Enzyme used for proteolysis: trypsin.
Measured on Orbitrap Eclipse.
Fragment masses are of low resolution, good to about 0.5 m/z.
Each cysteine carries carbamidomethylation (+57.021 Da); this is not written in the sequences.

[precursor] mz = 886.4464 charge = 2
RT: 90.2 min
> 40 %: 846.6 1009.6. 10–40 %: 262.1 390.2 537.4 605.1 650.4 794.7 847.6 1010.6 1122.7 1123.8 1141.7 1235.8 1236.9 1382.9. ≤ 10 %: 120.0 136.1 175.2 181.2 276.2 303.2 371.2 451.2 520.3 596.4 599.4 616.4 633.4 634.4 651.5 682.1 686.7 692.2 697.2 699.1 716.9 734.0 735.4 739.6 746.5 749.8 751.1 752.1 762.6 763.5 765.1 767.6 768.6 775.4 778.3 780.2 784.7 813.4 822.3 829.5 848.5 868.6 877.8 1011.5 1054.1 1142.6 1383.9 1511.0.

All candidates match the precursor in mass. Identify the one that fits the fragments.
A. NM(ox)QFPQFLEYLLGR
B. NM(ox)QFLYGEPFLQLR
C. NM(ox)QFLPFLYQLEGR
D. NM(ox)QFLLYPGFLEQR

NM(ox)QFLLYPGFLEQR, listed as D. b and y ions matched: 12 for A, 12 for B, 12 for C and 16 for D.

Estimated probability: 99%
Matched peaks:
imm. Y: 136.1
y1: 175.2
b2: 262.1
y2: 303.2
b3: 390.2
b4-NH3: 520.3
b4: 537.4
b5-NH3: 633.4
b5: 650.4
b5 M+1: 651.5
y11 2+: 692.2
b6-NH3: 746.5
b6: 763.5
y7-NH3 or y13 2+: 829.5
y7: 846.6
y7 M+1: 847.6
prec-H2O 2+: 877.8
y8: 1009.6
y8 M+1: 1010.6
y9: 1122.7
y9 M+1: 1123.8
y10: 1235.8
y10 M+1: 1236.9
y11: 1382.9
y11 M+1: 1383.9
y12: 1511.0